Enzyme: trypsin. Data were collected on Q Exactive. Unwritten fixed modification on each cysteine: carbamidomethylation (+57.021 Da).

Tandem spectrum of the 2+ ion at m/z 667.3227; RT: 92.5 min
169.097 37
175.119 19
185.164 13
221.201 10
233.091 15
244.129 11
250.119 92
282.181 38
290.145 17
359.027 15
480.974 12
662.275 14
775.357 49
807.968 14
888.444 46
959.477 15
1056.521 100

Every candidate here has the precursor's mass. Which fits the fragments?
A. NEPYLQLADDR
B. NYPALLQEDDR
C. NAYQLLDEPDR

Candidate B.

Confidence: 0.99
Explained peaks:
175.119 y1
290.145 y2
662.275 y5
775.357 y6
888.444 y7
959.477 y8
1056.521 y9
250.119 a2
169.097 internal-PA
282.181 internal-PAL